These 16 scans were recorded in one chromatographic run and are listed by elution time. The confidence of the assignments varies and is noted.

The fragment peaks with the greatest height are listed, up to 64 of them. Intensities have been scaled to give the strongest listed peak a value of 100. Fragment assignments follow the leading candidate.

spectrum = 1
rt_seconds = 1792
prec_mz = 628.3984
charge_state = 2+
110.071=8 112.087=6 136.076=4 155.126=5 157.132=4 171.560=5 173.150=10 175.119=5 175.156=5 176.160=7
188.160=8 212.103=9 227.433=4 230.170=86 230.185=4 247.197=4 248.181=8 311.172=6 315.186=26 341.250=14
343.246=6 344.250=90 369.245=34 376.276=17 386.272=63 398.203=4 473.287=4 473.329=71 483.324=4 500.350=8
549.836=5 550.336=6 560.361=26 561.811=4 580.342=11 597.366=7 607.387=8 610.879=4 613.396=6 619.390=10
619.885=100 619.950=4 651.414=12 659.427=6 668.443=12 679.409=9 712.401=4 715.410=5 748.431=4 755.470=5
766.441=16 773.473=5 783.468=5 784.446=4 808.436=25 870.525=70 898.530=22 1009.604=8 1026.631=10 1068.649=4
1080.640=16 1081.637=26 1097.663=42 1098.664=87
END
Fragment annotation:
y(1)+ +K[+229.1629] 376.28
y(2)+ +P 473.33
y(3)+ +S 560.36
y(4)+ +V 659.43
y(5)+ +N 773.47
y(6)+ +P 870.53
b(1)+ +[+229.1629]-R 386.27
b(2)+ +P 483.32
b(3)+ +N 597.37
b(5)+ +VS 783.47
b(3)-NH3+ 580.34
b(4)-NH3+ 679.41
b(5)-NH3+ 766.44
a(5)+ 755.47
precursor-H2O++ 619.39
precursor-NH3++ 619.89
internal PNV 311.17
internal PNVS 398.20
imm. R-NH3 112.09
cleaved tag 230.17
Proposed peptide: [+229.1629]-RPNVSPK[+229.1629] (confidence 0.99)
Precursor error: +0.7 ppm

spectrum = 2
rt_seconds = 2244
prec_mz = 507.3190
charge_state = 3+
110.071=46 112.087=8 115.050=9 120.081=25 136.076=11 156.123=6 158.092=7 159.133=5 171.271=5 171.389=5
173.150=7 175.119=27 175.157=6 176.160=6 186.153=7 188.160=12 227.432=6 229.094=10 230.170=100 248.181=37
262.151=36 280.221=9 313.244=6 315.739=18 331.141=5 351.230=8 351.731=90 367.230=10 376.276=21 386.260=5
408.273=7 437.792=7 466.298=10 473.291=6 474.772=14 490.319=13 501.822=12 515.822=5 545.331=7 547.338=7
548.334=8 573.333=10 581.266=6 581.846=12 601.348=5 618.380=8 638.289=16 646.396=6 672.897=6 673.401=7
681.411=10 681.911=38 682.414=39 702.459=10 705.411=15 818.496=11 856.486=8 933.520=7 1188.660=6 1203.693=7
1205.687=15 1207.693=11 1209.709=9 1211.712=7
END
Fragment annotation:
y(1)+ +K[+229.1629] 376.28
y(2)+ +N 490.32
y(3)+ +Q 618.38
y(4)+ +S 705.41
y(5)+ +I 818.50
y(6)+ +D 933.52
b(2)+ +[+229.1629]-K[+229.1629]D 702.46
b(2)++ 351.73
b(3)++ +I 408.27
b(5)++ +SQ 515.82
y(2)-NH3+ 473.29
y(3)-NH3+ 601.35
cleaved tag 230.17
Proposed peptide: [+229.1629]-K[+229.1629]DISQNK[+229.1629] (confidence 0.99)
Precursor error: +0.9 ppm

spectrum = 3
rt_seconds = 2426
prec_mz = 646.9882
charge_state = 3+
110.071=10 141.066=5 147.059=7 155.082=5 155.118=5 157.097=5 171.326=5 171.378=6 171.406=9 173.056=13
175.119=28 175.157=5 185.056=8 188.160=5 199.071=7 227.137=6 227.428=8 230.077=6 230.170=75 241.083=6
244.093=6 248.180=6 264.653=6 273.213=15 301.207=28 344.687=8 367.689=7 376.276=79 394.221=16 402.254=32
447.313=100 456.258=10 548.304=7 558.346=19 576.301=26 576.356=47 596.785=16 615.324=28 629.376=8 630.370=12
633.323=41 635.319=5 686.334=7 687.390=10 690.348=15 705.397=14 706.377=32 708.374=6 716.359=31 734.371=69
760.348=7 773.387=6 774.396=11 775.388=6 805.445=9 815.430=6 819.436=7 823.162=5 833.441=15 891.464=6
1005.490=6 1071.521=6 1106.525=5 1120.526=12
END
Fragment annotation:
y(1)+ +K[+229.1629] 376.28
y(2)+ +A 447.31
y(3)+ +E 576.36
y(4)+ +E 705.40
y(5)+ +N 819.44
y(8)+ +GDD 1106.53
b(1)+ +[+229.1629]-A 301.21
b(2)+ +T 402.25
b(3)+ +C[+71.0371] 576.30
b(4)+ +G 633.32
b(5)+ +T 734.37
b(6)+ +V 833.44
b(8)+ +GD 1005.49
b(9)+ +D 1120.53
y(3)-H2O+ 558.35
y(4)-H2O+ 687.39
y(4)-NH3++ 344.69
y(12)-H2O++ 760.35
b(5)-H2O+ 716.36
b(6)-H2O+ 815.43
a(1)+ 273.21
a(3)+ 548.30
a(5)+ 706.38
a(6)+ 805.45
internal VG 157.10
internal GD 173.06
internal DN 230.08
internal NE 244.09
cleaved tag 230.17
Proposed peptide: [+229.1629]-ATC[+71.0371]GTVGDDNEEAK[+229.1629] (confidence 0.90)

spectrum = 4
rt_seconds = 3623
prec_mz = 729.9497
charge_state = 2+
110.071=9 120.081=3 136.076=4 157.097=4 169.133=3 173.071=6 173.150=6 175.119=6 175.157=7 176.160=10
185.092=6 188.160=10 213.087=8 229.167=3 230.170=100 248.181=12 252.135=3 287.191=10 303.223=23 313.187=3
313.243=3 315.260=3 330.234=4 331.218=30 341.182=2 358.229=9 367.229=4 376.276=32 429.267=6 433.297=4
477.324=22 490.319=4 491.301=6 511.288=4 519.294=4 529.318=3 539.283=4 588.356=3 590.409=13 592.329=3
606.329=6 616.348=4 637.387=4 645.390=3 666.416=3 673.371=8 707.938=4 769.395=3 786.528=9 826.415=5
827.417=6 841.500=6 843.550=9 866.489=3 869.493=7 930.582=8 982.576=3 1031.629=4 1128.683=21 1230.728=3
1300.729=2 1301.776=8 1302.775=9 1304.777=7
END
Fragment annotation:
y(1)+ +K[+229.1629] 376.28
y(2)+ +T 477.32
y(3)+ +I 590.41
y(5)+ +PV 786.53
y(6)+ +G 843.55
y(7)+ +S 930.58
y(8)+ +T 1031.63
y(9)+ +P 1128.68
b(1)+ +[+229.1629]-T 331.22
b(3)+ +PT 529.32
b(4)+ +S 616.35
b(5)+ +G 673.37
b(7)+ +PV 869.49
b(8)+ +I 982.58
a(1)+ 303.22
a(4)+ 588.36
a(7)+ 841.50
internal SGPV 341.18
internal PTSGPV 539.28
cleaved tag 230.17
Proposed peptide: [+229.1629]-TPTSGPVITK[+229.1629] (confidence 0.99)
Precursor error: -0.7 ppm

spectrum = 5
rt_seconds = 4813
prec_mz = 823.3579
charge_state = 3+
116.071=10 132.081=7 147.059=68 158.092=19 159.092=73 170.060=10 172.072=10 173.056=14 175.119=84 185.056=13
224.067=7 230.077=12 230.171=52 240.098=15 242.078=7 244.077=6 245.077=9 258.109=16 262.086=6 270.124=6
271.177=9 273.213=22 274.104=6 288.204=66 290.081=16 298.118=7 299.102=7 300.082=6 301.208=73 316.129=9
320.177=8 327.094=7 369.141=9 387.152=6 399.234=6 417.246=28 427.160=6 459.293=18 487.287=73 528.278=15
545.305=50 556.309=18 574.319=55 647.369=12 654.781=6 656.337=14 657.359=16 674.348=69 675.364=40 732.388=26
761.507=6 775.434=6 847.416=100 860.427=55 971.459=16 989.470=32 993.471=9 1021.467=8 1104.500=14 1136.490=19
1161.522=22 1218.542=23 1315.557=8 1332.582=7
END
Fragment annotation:
y(1)+ +R 175.12
y(2)+ +I 288.20
y(3)+ +E 417.25
y(4)+ +Q 545.31
y(5)+ +E 674.35
y(6)+ +W 860.43
y(7)+ +E 989.47
y(8)+ +D 1104.50
y(9)+ +G 1161.52
y(10)+ +G 1218.54
y(11)+ +N 1332.58
b(1)+ +[+229.1629]-A 301.21
b(2)+ +W 487.29
b(3)+ +S 574.32
b(4)+ +T 675.36
b(5)+ +G 732.39
b(6)+ +D 847.42
b(7)+ +C[+71.0371] 1021.47
b(8)+ +D 1136.49
y(1)-NH3+ 158.09
y(2)-NH3+ 271.18
y(3)-H2O+ 399.23
y(4)-NH3+ 528.28
y(5)-H2O+ 656.34
y(7)-H2O+ 971.46
y(11)-NH3+ 1315.56
b(3)-H2O+ 556.31
b(4)-H2O+ 657.36
a(1)+ 273.21
a(2)+ 459.29
a(4)+ 647.37
a(7)+ 993.47
internal NG 172.07
internal GD 173.06
internal DN 230.08
internal EQ-H2O 240.10
internal DE 245.08
internal EQ 258.11
internal DC[+71.0371]-CO 262.09
internal TGD 274.10
internal DC[+71.0371] 290.08
internal EW-H2O 298.12
internal EW 316.13
internal EQE-H2O 369.14
internal EQE 387.15
imm. W 159.09
cleaved tag 230.17
Proposed peptide: [+229.1629]-AWSTGDC[+71.0371]DNGGDEWEQEIR (confidence 0.90)

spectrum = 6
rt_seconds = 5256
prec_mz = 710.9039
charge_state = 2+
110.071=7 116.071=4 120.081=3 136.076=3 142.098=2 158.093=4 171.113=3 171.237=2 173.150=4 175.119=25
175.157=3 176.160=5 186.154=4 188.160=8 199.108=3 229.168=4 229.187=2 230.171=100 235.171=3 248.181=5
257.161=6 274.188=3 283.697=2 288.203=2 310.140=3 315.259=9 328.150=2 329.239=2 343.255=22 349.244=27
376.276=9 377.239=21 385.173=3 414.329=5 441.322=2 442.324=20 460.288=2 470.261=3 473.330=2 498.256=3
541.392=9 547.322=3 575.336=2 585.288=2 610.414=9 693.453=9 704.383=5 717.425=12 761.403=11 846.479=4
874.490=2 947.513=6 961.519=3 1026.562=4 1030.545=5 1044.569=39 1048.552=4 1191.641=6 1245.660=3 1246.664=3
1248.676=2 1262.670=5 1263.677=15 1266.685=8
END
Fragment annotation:
y(1)+ +R 175.12
y(2)+ +V 274.19
y(4)+ +SV 460.29
y(5)+ +S 547.32
y(7)+ +GL 717.43
y(9)+ +TE 947.51
y(10)+ +P 1044.57
b(1)+ +[+229.1629]-F 377.24
b(3)+ +PT 575.34
b(4)+ +E 704.38
b(5)+ +G 761.40
b(6)+ +L 874.49
b(7)+ +S 961.52
b(8)+ +S 1048.55
y(1)-NH3+ 158.09
y(2)-NH3+ 257.16
y(10)-H2O+ 1026.56
b(8)-H2O+ 1030.55
a(1)+ 349.24
internal PTE-H2O 310.14
internal PTE 328.15
internal PTEG 385.17
internal PTEGL 498.26
internal PTEGLS 585.29
imm. F 120.08
cleaved tag 230.17
Proposed peptide: [+229.1629]-FPTEGLSSVVR (confidence 0.99)
Precursor error: +0.5 ppm

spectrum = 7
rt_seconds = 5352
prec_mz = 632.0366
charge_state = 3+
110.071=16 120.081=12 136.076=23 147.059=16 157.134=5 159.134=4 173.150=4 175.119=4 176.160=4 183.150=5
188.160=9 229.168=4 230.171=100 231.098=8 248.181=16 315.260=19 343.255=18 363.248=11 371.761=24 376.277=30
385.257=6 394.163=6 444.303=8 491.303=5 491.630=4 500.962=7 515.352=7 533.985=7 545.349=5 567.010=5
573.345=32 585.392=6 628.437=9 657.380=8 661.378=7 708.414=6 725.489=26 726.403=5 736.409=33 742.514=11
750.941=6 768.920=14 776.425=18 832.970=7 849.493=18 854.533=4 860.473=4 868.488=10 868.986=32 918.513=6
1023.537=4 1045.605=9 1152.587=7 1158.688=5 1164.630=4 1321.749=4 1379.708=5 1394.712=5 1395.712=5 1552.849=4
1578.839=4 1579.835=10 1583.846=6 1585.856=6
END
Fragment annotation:
y(1)+ +K[+229.1629] 376.28
y(4)+ +PLR 742.51
y(4)++ 371.76
y(6)+ +C[+71.0371]E 1045.61
y(7)+ +L 1158.69
y(8)+ +Y 1321.75
y(8)++ 661.38
y(10)++ +TE 776.43
b(1)+ +[+229.1629]-I 343.26
b(2)+ +T 444.30
b(3)+ +E 573.35
b(4)+ +Y 736.41
b(5)+ +L 849.49
b(6)+ +C[+71.0371] 1023.54
b(7)+ +E 1152.59
y(2)-NH3+ 515.35
y(3)-NH3+ 628.44
y(4)-NH3+ 725.49
y(4)-NH3++ 363.25
y(5)-NH3+ 854.53
a(1)+ 315.26
a(3)+ 545.35
a(4)+ 708.41
internal TE 231.10
internal TEY 394.16
imm. Y 136.08
cleaved tag 230.17
Proposed peptide: [+229.1629]-ITEYLC[+71.0371]EPLRK[+229.1629] (confidence 0.90)

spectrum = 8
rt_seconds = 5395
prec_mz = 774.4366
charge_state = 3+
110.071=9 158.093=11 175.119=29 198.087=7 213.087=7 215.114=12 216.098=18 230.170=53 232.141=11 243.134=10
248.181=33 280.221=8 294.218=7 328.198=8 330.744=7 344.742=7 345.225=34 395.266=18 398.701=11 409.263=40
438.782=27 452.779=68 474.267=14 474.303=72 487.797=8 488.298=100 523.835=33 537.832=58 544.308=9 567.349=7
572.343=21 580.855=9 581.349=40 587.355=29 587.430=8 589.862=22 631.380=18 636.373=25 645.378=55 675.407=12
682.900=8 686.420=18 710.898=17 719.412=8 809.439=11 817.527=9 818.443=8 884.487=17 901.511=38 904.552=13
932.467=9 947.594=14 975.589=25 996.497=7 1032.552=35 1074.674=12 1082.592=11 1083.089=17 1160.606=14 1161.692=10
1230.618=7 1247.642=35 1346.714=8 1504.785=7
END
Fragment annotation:
y(1)+ +R 175.12
y(2)+ +G 232.14
y(3)+ +L 345.23
y(4)+ +E 474.27
y(5)+ +I 587.36
y(6)+ +V 686.42
y(8)+ +QS 901.51
y(9)+ +M 1032.55
y(10)+ +Q 1160.61
y(11)+ +S 1247.64
y(12)+ +V 1346.71
y(14)+ +SA 1504.79
b(1)+ +[+229.1629]-K[+229.1629] 587.43
b(1)++ 294.22
b(2)++ +T 344.74
b(3)+ +E 817.53
b(3)++ 409.26
b(4)+ +S 904.55
b(4)++ 452.78
b(5)+ +A 975.59
b(5)++ 488.30
b(6)++ +V 537.83
b(7)+ +S 1161.69
b(7)++ 581.35
b(8)++ +Q 645.38
b(9)++ +M 710.90
b(11)++ +QS 818.44
y(1)-NH3+ 158.09
y(2)-NH3+ 215.11
y(3)-NH3+ 328.20
y(8)-NH3+ 884.49
y(11)-NH3+ 1230.62
b(7)-H2O++ 572.34
b(8)-H2O++ 636.37
b(11)-H2O++ 809.44
a(5)+ 947.59
internal SQ-H2O 198.09
internal SQ 216.10
internal IE 243.13
cleaved tag 230.17
Proposed peptide: [+229.1629]-K[+229.1629]TESAVSQMQSVIELGR (confidence 0.99)
Precursor error: +2.3 ppm

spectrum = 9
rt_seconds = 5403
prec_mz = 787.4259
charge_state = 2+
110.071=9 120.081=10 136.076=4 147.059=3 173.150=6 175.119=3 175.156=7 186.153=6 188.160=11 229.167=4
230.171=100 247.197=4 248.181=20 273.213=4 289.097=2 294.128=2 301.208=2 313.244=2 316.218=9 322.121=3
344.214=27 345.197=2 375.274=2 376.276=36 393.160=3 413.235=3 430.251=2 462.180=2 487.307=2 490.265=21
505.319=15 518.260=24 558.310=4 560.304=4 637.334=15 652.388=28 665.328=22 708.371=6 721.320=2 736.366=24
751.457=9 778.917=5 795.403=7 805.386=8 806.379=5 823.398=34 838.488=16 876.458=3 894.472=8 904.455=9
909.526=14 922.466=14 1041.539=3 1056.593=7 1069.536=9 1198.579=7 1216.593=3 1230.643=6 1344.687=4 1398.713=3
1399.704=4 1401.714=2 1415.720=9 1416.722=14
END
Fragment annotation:
y(1)+ +K[+229.1629] 376.28
y(2)+ +E 505.32
y(3)+ +F 652.39
y(4)+ +V 751.46
y(5)+ +S 838.49
y(6)+ +A 909.53
y(7)+ +F 1056.59
y(8)+ +C[+71.0371] 1230.64
b(1)+ +[+229.1629]-N 344.21
b(2)+ +C[+71.0371] 518.26
b(3)+ +F 665.33
b(4)+ +A 736.37
b(5)+ +S 823.40
b(6)+ +V 922.47
b(7)+ +F 1069.54
b(8)+ +E 1198.58
y(2)-H2O+ 487.31
b(5)-H2O+ 805.39
b(5)-NH3+ 806.38
b(6)-H2O+ 904.46
a(1)+ 316.22
a(2)+ 490.27
a(3)+ 637.33
a(4)+ 708.37
a(5)+ 795.40
a(6)+ 894.47
a(7)+ 1041.54
precursor-NH3++ 778.92
internal C[+71.0371]F-CO 294.13
internal C[+71.0371]F 322.12
internal C[+71.0371]FA 393.16
imm. F 120.08
cleaved tag 230.17
Proposed peptide: [+229.1629]-NC[+71.0371]FASVFEK[+229.1629] (confidence 0.90)

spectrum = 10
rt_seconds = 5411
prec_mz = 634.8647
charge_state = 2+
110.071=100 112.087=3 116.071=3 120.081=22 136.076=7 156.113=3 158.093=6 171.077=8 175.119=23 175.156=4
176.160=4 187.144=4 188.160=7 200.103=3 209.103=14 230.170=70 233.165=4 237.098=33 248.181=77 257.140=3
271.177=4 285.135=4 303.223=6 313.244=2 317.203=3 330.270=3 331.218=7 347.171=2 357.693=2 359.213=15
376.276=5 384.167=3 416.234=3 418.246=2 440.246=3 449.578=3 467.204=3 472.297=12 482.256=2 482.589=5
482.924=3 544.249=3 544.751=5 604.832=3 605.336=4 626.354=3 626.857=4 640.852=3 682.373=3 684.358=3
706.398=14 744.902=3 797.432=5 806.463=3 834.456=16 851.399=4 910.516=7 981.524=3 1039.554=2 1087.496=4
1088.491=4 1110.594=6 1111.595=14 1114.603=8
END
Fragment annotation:
y(1)+ +R 175.12
y(6)+ 797.43
y(7)+ +L 910.52
b(1)+ +[+229.1629]-E 359.21
b(2)+ +L 472.30
b(4)+ +YA 706.40
b(5)+ +Q 834.46
b(6)+ +F 981.52
y(1)-NH3+ 158.09
y(2)-NH3+ 271.18
y(3)-NH3+ 418.25
a(1)+ 331.22
a(5)+ 806.46
precursor-NH3++ 626.35
internal AQF 347.17
imm. R-NH3 112.09
imm. F 120.08
imm. Y 136.08
cleaved tag 230.17
precursor-NH3++ isotope 626.86
Proposed peptide: [+229.1629]-ELYAQFLR (confidence 0.99)
Precursor error: +1.6 ppm

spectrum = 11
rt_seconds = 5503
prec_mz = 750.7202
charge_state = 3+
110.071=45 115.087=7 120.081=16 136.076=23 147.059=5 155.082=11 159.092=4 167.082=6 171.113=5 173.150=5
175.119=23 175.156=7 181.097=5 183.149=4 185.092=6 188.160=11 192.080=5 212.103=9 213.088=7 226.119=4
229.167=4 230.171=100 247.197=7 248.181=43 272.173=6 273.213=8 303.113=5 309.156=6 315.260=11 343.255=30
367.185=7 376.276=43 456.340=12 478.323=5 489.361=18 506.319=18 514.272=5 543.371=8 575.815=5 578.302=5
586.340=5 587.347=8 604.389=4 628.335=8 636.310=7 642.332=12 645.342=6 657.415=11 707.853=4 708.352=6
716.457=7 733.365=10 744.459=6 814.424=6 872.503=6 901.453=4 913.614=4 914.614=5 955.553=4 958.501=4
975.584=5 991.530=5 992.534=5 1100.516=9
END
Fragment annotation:
y(1)+ +R 175.12
y(2)+ +P 272.17
b(1)+ +[+229.1629]-L 343.26
b(2)+ +L 456.34
b(3)+ +S 543.37
b(4)+ +N 657.42
b(6)+ +SQ 872.50
y(7)-CH4SO+ 814.42
y(10)-CH4SO+ 1100.52
a(1)+ 315.26
cleaved tag 230.17
Proposed peptide: [+229.1629]-LLSNSQTLGNDMLM[+15.9949]NTPR (confidence 0.50) / [+229.1629]-LLSNSQTLGNDM[+15.9949]LMNTPR (confidence 0.40)
These differ only in where the modification sits.

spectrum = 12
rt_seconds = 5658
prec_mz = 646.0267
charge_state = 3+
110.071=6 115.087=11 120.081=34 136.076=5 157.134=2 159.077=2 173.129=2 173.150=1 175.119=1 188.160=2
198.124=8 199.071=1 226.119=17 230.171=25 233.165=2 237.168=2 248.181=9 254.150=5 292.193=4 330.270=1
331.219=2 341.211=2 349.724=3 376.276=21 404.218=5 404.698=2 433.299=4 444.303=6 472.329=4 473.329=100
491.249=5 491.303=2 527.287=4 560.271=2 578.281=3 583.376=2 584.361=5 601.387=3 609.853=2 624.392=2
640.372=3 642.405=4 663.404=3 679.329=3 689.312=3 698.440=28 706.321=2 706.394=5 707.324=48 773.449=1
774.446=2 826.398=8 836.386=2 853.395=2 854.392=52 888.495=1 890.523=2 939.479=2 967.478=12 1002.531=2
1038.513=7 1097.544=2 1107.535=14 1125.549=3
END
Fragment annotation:
y(1)+ +K[+229.1629] 376.28
y(2)+ +P 473.33
y(2)++ 237.17
y(3)+ +Q 601.39
y(4)+ +P 698.44
y(4)++ 349.72
b(1)+ +[+229.1629]-C[+71.0371] 404.22
b(2)+ +S 491.25
b(3)+ +S 578.28
b(4)+ +E 707.32
b(5)+ +F 854.39
b(6)+ +L 967.48
b(7)+ +A 1038.51
b(8)+ +S 1125.55
y(3)-H2O+ 583.38
y(3)-NH3+ 584.36
y(4)-NH3++ 341.21
b(3)-H2O+ 560.27
b(4)-H2O+ 689.31
b(5)-H2O+ 836.39
b(8)-H2O+ 1107.54
a(4)+ 679.33
a(5)+ 826.40
a(6)+ 939.48
a(8)+ 1097.54
internal AS 159.08
internal PQ-CO 198.12
internal PQ 226.12
imm. F 120.08
cleaved tag 230.17
Proposed peptide: [+229.1629]-C[+71.0371]SSEFLASLPQPK[+229.1629] (confidence 0.90)

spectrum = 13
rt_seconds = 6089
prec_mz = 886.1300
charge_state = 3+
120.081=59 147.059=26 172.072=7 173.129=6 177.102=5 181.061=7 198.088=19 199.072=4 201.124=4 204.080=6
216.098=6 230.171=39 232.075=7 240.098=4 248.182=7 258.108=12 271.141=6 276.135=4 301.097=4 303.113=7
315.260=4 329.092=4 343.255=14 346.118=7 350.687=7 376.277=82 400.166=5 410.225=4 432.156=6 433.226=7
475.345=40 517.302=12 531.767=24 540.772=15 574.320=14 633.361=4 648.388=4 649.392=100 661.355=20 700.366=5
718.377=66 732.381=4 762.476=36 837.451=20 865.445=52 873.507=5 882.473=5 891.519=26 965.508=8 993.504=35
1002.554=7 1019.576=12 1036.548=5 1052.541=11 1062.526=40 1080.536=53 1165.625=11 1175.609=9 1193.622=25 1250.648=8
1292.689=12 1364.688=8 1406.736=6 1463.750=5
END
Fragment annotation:
y(1)+ +K[+229.1629] 376.28
y(2)+ +V 475.35
y(3)+ +C[+71.0371] 649.39
y(4)+ +I 762.48
y(5)+ +E 891.52
y(6)+ +Q 1019.58
y(8)+ +GC[+71.0371] 1250.65
y(9)+ +N 1364.69
y(10)++ +V 732.38
b(1)+ +[+229.1629]-L 343.26
b(2)+ +C[+71.0371] 517.30
b(3)+ +G 574.32
b(4)+ +S 661.36
b(5)+ +G 718.38
b(6)+ +F 865.45
b(7)+ +Q 993.50
b(8)+ +S 1080.54
b(9)+ +I 1193.62
b(10)+ +V 1292.69
b(11)+ +N 1406.74
b(12)+ +G 1463.75
y(5)-H2O+ 873.51
y(6)-NH3+ 1002.55
b(5)-H2O+ 700.37
b(8)-H2O+ 1062.53
b(9)-H2O+ 1175.61
a(1)+ 315.26
a(4)+ 633.36
a(6)+ 837.45
a(7)+ 965.51
a(8)+ 1052.54
a(9)+ 1165.63
internal NG 172.07
internal SI-CO 173.13
internal QS-H2O 198.09
internal SI 201.12
internal C[+71.0371]G-CO 204.08
internal QS 216.10
internal C[+71.0371]G 232.08
internal QE-H2O 240.10
internal QE 258.11
internal VNG 271.14
internal FQ 276.14
internal C[+71.0371]Q 303.11
internal NGC[+71.0371] 346.12
internal C[+71.0371]QE 432.16
imm. F 120.08
cleaved tag 230.17
Proposed peptide: [+229.1629]-LC[+71.0371]GSGFQSIVNGC[+71.0371]QEIC[+71.0371]VK[+229.1629] (confidence 0.90)

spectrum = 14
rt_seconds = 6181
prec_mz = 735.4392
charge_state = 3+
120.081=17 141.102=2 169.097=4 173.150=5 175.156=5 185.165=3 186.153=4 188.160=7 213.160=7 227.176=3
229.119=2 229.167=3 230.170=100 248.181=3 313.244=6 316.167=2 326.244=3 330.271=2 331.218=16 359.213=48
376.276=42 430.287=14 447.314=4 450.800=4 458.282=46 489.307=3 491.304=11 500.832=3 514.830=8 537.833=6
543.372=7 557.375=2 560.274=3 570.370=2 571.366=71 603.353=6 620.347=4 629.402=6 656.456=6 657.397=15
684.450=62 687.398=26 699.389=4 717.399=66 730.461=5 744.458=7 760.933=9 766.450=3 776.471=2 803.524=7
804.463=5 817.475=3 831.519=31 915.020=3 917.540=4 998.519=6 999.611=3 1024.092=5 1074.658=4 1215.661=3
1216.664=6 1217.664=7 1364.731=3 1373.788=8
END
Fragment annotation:
y(1)+ +K[+229.1629] 376.28
y(2)+ +D 491.30
y(3)+ +E 620.35
y(4)+ +P 717.40
y(5)+ +K[+229.1629] 1074.66
y(5)++ 537.83
y(6)++ +M 603.35
y(8)+ +PA 1373.79
y(8)++ 687.40
y(9)++ +F 760.93
y(10)++ +L 817.48
b(1)+ +[+229.1629]-E 359.21
b(2)+ +V 458.28
b(3)+ +L 571.37
b(4)+ +L 684.45
b(5)+ +F 831.52
b(7)+ +PA 999.61
b(9)++ +MK[+229.1629] 744.46
b(12)++ +PED 915.02
y(4)-H2O+ 699.39
a(1)+ 331.22
a(2)+ 430.29
a(3)+ 543.37
a(4)+ 656.46
a(5)+ 803.52
internal PA-CO 141.10
internal PA 169.10
internal VL-CO 185.17
internal VL 213.16
internal LL 227.18
internal FPA 316.17
internal VLL 326.24
internal MK[+229.1629] 489.31
internal PAMK[+229.1629] 657.40
imm. F 120.08
cleaved tag 230.17
Proposed peptide: [+229.1629]-EVLLFPAMK[+229.1629]PEDK[+229.1629] (confidence 0.99)
Precursor error: +2.8 ppm

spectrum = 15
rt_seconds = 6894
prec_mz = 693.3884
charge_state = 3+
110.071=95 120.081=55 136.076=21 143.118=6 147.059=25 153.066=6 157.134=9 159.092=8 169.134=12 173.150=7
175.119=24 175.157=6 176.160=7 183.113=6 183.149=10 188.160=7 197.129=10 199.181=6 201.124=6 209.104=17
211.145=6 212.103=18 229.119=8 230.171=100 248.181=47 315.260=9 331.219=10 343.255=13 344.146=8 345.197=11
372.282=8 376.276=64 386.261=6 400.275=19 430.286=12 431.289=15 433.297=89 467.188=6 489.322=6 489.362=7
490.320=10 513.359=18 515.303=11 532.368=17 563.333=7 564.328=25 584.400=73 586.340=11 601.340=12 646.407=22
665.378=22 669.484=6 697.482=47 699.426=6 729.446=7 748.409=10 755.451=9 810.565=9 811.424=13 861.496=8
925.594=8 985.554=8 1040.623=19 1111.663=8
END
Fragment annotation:
y(1)+ +K[+229.1629] 376.28
y(2)+ +G 433.30
y(3)+ +V 532.37
y(4)+ +N 646.41
b(2)+ +[+229.1629]-GI 400.28
b(3)+ +I 513.36
b(4)+ +A 584.40
b(5)+ +I 697.48
b(6)+ +L 810.57
b(7)+ +D 925.59
b(8)+ +D 1040.62
b(9)+ +A 1111.66
y(5)-CH4SO+ 729.45
a(2)+ 372.28
a(5)+ 669.48
internal LDD 344.15
cleaved tag 230.17
Proposed peptide: [+229.1629]-GIIAILDDAC[+71.0371]M[+15.9949]NVGK[+229.1629] (confidence 0.90)

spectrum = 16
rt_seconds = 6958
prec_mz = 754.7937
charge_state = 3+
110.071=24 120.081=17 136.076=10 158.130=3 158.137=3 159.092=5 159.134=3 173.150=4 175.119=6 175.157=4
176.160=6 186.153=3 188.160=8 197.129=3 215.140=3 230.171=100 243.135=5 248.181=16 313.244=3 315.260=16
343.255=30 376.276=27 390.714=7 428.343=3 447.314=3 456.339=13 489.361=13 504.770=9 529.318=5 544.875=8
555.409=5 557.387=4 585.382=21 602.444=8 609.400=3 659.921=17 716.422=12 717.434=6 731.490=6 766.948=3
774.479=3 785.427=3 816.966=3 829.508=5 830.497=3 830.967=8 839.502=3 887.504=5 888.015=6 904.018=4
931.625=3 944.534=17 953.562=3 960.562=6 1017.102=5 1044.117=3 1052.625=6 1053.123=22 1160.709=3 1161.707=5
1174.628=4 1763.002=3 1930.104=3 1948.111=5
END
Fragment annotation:
y(1)+ +K[+229.1629] 376.28
y(2)+ +L 489.36
y(3)+ +L 602.44
y(4)+ +E 731.49
y(5)++ +K[+229.1629] 544.88
y(6)++ +E 609.40
y(7)++ +T 659.92
y(8)++ +D 717.43
y(10)++ +ML 839.50
y(11)++ +E 904.02
y(12)++ +L 960.56
b(1)+ +[+229.1629]-L 343.26
b(2)+ +L 456.34
b(3)+ +E 585.38
b(4)+ +M 716.42
b(5)+ +L 829.51
b(6)+ +D 944.53
b(8)+ +TE 1174.63
b(10)++ +K[+229.1629]E 830.97
b(11)++ +L 887.50
y(10)-H2O++ 830.50
a(1)+ 315.26
a(2)+ 428.34
a(3)+ 557.39
internal LE-CO 215.14
internal LE 243.14
cleaved tag 230.17
Proposed peptide: [+229.1629]-LLEMLDTEK[+229.1629]ELLK[+229.1629] (confidence 0.99)
Precursor error: +3.0 ppm

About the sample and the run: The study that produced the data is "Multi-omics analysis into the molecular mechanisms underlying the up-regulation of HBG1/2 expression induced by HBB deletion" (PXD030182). Source organism: Homo sapiens. FASP trypsin digestion, 6-plex TMT labelling, HPLC peptide fractionation, TiO2 phosphopeptide enrichment; nano-LC (EASY-nLC 1000) C18 gradient with formic acid/acetonitrile, Orbitrap Exploris 480, DDA top-15 HCD. Recorded for this sample: strain: HUDEP2; material: cells; mixed conditions: wild type and HBB knockout. The proteins underwent trypsin digestion. The data were collected using HCD fragmentation.